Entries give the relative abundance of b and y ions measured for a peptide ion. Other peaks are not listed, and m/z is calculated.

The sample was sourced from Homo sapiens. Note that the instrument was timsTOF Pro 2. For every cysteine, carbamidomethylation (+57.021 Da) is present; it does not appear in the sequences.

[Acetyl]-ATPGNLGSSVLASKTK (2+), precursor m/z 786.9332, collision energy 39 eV
248.1605	582	y2
369.1768	999	b4
463.2875	537	y4
483.2198	407	b5
534.3246	618	y5
596.3038	472	b6
647.4086	306	y6
653.3253	316	b7
740.3574	141	b8
746.4771	447	y7
833.5091	432	y8
920.5411	271	y9
977.5626	903	y10
1090.6466	316	y11
1204.6896	351	y12
1261.7111	291	y13
1358.7638	437	y14
1426.7537	276	b15

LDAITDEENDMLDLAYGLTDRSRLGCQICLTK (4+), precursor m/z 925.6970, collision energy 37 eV
229.1183	478	b2
261.1412	606	y4^2+
300.1554	630	b3
413.2395	497	b4
514.2872	999	b5
629.3141	365	b6
758.3567	360	b7
887.3993	308	b8
922.4485	639	y7
1001.4422	260	b9
1116.4691	189	b10
1170.5936	502	y20^2+
1471.7120	43	y25^2+

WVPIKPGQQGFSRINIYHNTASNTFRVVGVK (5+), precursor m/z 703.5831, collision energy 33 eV
286.1550	999	b2
303.2027	592	y3
402.2711	585	y4
546.3035	717	b10^2+
589.3380	828	y11^2+
696.8834	329	y13^2+
765.4128	808	y14^2+
903.4865	118	y16^2+
905.5567	506	y8
1061.5709	434	b18^2+
1106.6317	638	y10
1240.6615	401	y22^2+
1397.2308	302	y25^2+

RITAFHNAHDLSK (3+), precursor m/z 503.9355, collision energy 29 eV
234.1448	235	y2
300.1610	118	y5^2+
347.2289	82	y3
363.7059	426	b6^2+
392.7010	190	y7^2+
420.7274	165	b7^2+
442.2773	251	b4
456.2459	436	b8^2+
461.2305	161	y8^2+
462.2558	135	y4
524.7754	89	b9^2+
534.7647	172	y9^2+
570.2833	114	y10^2+
582.2889	999	b10^2+
589.3456	499	b5
599.3148	96	y5
638.8309	146	b11^2+
670.3519	219	y6
682.3469	153	b12^2+
726.4045	142	b6
784.3948	209	y7
840.4475	107	b7
911.4846	150	b8
921.4537	238	y8
1048.5436	33	b9
1068.5221	91	y9